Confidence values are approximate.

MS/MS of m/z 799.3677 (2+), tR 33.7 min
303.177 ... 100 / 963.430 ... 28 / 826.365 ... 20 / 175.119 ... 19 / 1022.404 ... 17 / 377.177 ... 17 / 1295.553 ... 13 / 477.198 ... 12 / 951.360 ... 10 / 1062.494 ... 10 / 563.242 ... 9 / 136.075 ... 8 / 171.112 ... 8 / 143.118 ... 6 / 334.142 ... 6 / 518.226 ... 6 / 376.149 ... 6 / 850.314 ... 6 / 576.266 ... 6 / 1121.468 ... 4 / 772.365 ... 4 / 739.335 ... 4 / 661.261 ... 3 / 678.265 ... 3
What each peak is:
175.119: y1 +R
303.177: y2 +Q
739.335: y6
826.365: y7 +S
963.430: y8 +H
1062.494: y9 +V
171.112: b2 +GI
334.142: b3 +M[Dioxidation]
772.365: b7
1295.553: b12
518.226: b5-H2O
143.118: a2
136.075: imm(Y)
Peptide call: GIM[Dioxidation]TTVHSYTGDQR, 90%
Modified residues: dioxidation on M3
Calculated mass: 1596.7202 Da
Mass error: +0.4 ppm
Intensity explained: 71%
Precursor neutral mass: 1596.721 Da
Order not shown by the fragments: G1-I2, Y9-D12

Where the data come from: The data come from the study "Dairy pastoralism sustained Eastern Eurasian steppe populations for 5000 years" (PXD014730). Sample details: organism: Homo sapiens (ancient); material: dental calculus; extract: demineralized, SP3 protein extraction. Protease: trypsin. Acquisition instrument: Q Exactive.